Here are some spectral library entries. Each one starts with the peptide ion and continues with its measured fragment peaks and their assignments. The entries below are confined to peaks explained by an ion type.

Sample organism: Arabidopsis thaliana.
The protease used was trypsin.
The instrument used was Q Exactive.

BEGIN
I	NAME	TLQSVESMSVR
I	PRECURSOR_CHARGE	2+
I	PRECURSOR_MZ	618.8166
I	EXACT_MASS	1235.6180
|Peak m/z|Int.|annotation|
|---|---|---|
|1022.492|70|y(9)|
|1005.468|19|y(9)-NH3|
|1004.479|8|y(9)-H2O|
|894.431|100|y(8)|
|876.418|5|b(8)|
|807.400|34|y(7)|
|708.332|62|y(6)|
|690.323|5|y(6)-H2O|
|579.291|34|y(5)|
|511.748|4|y(9)++|
|502.743|47|y(9)-H2O++|
|492.261|7|y(4)|
|430.229|10|b(4)|
|412.217|7|b(4)-H2O|
|361.219|9|y(3)|
|343.197|11|b(3)|
|315.168|3|internal QSV|
|297.155|3|internal QSV-H2O|
|274.187|3|y(2)|
|242.149|6|internal LQ|
|229.118|3|internal VE|
|216.098|4|internal QS|
|215.139|19|b(2)|
|198.087|7|internal QS-H2O|
|187.144|61|a(2)|
|175.118|9|y(1)|
END
Est. probability: 0.99

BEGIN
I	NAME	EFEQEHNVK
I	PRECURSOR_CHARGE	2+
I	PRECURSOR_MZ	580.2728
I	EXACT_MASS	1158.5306
|Peak m/z|Int.|annotation|
|---|---|---|
|883.423|49|y(7)|
|754.386|22|y(6)|
|626.324|29|y(5)|
|571.265|100|prec-H2O++|
|515.749|14|y(8)++|
|507.238|11|y(8)-NH3++|
|497.284|31|y(4)|
|433.211|18|y(7)-H2O++|
|360.225|21|y(3)|
|343.197|6|y(3)-NH3|
|277.117|10|b(2)|
|259.107|14|b(2)-H2O|
|249.123|56|a(2)|
|246.181|8|y(2)|
|147.113|16|y(1)|
END
Est. probability: 0.99

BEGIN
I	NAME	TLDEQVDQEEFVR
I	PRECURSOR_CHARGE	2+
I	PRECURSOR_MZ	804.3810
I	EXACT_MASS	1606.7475
|Peak m/z|Int.|annotation|
|---|---|---|
|1393.618|80|y(11)|
|1149.555|34|y(9)|
|1021.494|68|y(8)|
|922.425|100|y(7)|
|679.336|11|y(5)|
|459.201|6|b(4)|
|421.254|13|y(3)|
|373.135|18|internal DEQ|
|330.166|23|b(3)|
|274.185|9|y(2)|
|215.139|24|b(2)|
|187.144|66|a(2)|
|175.119|22|y(1)|
END
Est. probability: 0.99

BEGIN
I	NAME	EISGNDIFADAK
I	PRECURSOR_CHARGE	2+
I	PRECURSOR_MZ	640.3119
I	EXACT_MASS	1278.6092
|Peak m/z|Int.|annotation|
|---|---|---|
|1037.480|100|y(10)|
|950.458|20|y(9)|
|933.416|14|y(9)-NH3|
|893.435|17|y(8)|
|779.381|31|y(7)|
|664.365|19|y(6)|
|598.245|10|b(6)-H2O|
|551.280|56|y(5)|
|404.211|21|y(4)|
|374.127|12|internal SGND|
|333.174|14|y(3)|
|312.154|13|b(3)-H2O|
|261.157|4|internal IF|
|259.103|8|internal SGN|
|243.132|13|b(2)|
|225.122|9|b(2)-H2O|
|218.148|23|y(2)|
|215.138|85|a(2)|
|201.122|8|y(2)-NH3|
|147.112|7|y(1)|
END
Est. probability: 0.99

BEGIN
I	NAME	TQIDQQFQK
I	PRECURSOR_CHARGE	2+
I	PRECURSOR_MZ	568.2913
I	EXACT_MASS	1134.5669
|Peak m/z|Int.|annotation|
|---|---|---|
|1017.497|11|y(8)-NH3|
|906.465|100|y(7)|
|793.381|58|y(6)|
|678.350|19|y(5)|
|661.327|12|y(5)-NH3|
|550.300|7|y(4)|
|519.218|6|internal DQQF|
|508.760|10|y(8)-H2O++|
|485.234|7|internal QIDQ|
|422.239|19|y(3)|
|372.152|11|internal DQQ|
|357.174|4|internal QID|
|343.195|4|b(3)|
|275.170|5|y(2)|
|258.143|10|y(2)-NH3|
|257.158|5|y(2)-H2O|
|244.092|4|internal DQ|
|230.112|73|b(2)|
|213.086|9|b(2)-NH3|
|212.102|6|b(2)-H2O|
|202.117|5|a(2)|
|147.112|10|y(1)|
END
Est. probability: 0.99

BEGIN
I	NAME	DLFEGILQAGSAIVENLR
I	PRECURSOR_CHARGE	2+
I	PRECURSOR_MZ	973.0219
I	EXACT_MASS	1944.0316
|Peak m/z|Int.|annotation|
|---|---|---|
|1440.811|30|y(14)|
|1383.786|6|y(13)|
|1270.706|100|y(12)|
|1252.691|5|y(12)-H2O|
|1184.584|2|b(12)-H2O|
|1157.624|79|y(11)|
|1139.608|9|y(11)-H2O|
|1029.565|71|y(10)|
|1011.556|3|y(10)-H2O|
|987.512|7|b(9)|
|958.528|71|y(9)|
|916.473|5|b(8)|
|901.507|17|y(8)|
|814.480|13|y(7)|
|788.410|8|b(7)|
|776.919|2|y(15)-NH3++|
|770.408|3|b(7)-H2O|
|743.439|13|y(6)|
|675.331|26|b(6)|
|657.325|4|b(6)-H2O|
|647.342|12|a(6)|
|630.358|19|y(5)|
|562.249|26|b(5)|
|544.240|5|b(5)-H2O|
|534.254|3|a(5)|
|531.288|14|y(4)|
|505.229|4|b(4)|
|447.224|4|internal LFEG|
|402.245|8|y(3)|
|376.186|10|b(3)|
|334.139|15|internal FEG|
|300.154|2|internal EGI|
|288.203|2|y(2)|
|277.117|8|internal FE|
|261.158|2|internal LF|
|249.123|2|internal FE-CO|
|229.117|10|b(2)|
|201.123|5|a(2)|
|175.119|4|y(1)|
END
Est. probability: 0.99